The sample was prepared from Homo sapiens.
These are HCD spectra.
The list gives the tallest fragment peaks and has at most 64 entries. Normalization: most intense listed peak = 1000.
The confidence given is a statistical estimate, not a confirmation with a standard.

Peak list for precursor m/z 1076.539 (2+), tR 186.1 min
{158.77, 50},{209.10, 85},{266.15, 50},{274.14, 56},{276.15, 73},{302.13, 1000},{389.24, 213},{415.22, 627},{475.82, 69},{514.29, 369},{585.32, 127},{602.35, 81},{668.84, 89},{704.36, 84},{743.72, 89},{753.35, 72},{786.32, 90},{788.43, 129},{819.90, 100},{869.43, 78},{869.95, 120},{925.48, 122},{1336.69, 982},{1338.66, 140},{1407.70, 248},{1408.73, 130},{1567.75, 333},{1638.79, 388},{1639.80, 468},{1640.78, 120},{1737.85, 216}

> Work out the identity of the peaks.
276.15 y2 +EK; 389.24 y3 +L; 602.35 y5 +NV; 788.43 y6 +W; 925.48 y7 +H; 1336.69 y10 +PWQ; 668.84 y10^2; 1407.70 y11 +A; 704.36 y11^2; 1567.75 y12 +C[+57.0215]; 1638.79 y13 +A; 819.90 y13^2; 1737.85 y14 +V; 869.43 y14^2; 302.13 b3 +SDV; 415.22 b4 +I; 514.29 b5 +V; 585.32 b6 +A; 274.14 a3; 1639.80 y13+i

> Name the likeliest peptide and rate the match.
SDVIVAC[+57.0215]APWQHWNVLEK
Match confidence: 0.99
Competing matches: none close

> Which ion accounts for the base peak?
m/z 302.13 is b3: the first 3 residues (SDV), charge 1+.

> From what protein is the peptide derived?
Integrin alpha-IIb (ITGA2B, P08514), residues 132 to 149.

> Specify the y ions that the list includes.
y2, y3, y5, y6, y7, y10, y11, y12, y13 and y14.

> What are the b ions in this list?
b3, b4, b5 and b6.